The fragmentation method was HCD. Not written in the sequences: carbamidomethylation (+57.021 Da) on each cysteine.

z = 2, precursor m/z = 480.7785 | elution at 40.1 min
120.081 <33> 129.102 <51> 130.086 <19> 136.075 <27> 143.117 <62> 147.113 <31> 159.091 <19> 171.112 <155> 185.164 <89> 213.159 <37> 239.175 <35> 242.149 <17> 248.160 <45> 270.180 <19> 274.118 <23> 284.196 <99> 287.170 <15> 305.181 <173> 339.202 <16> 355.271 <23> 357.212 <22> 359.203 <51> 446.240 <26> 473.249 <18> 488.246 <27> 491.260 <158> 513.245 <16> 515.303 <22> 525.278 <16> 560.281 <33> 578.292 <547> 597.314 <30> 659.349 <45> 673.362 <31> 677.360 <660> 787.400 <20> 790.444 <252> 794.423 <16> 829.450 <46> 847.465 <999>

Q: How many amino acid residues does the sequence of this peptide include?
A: 9 amino acid residues.

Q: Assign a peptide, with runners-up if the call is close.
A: IGIVSWGTK
Confidence in the match: 99%

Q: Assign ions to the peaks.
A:
mz,ion
129.102,y1-18
130.086,y1-17
143.117,a2
147.113,y1
159.091,imm. W
171.112,b2
185.164,int(IV-28)
213.159,int(IV)
248.160,y2
270.180,int(GIV)
274.118,int(SW)
284.196,b3
287.170,y3-18
305.181,y3
357.212,int(GIVS)
473.249,y4-18
491.260,y4
560.281,y5-18
578.292,y5
659.349,y6-18
677.360,y6
790.444,y7
829.450,y8-18
847.465,y8

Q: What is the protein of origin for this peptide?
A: Chymotrypsin-like protease CTRL-1 (CTRL, P40313), residues 229 to 237.

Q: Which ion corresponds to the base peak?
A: mz=847.465; ion=y8; description=the last 8 residues (GIVSWGTK), charge 1+

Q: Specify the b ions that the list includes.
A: b2 and b3.

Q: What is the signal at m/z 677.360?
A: Assignment for m/z 677.360: y6, i.e. the last 6 residues (VSWGTK), charge 1+.